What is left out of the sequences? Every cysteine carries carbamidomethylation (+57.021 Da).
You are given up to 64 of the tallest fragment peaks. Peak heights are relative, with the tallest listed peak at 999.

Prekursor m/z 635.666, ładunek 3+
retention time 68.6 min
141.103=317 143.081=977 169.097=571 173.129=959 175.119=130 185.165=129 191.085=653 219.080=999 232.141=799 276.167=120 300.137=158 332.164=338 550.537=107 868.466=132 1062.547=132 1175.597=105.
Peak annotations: 175.119 (y1 +R) | 232.141 (y2 +G) | 868.466 (y8) | 1062.547 (y10 +GH) | 219.080 (b2 +SM) | 332.164 (b3 +I) | 191.085 (a2) | 141.103 (PA-28 internal) | 169.097 (PA internal) | 300.137 (PAM internal)
Top hit: SMIVPAMLGHTIAVHDGR
Chance of being right: 90%
Elemental formula: C82H137N25O23S2; Calculated monoisotopic mass: 1903.9761 Da; Cleavages seen: 6 of 17; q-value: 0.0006; Observed mass: 1903.976 Da

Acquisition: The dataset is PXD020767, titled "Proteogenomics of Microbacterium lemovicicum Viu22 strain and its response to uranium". The sample material stems from Microbacterium sp. LEw-1055. Recorded for this sample: strain: Viu22. Cleaved with trypsin. Tandem mass spectra were obtained on Q Exactive HF.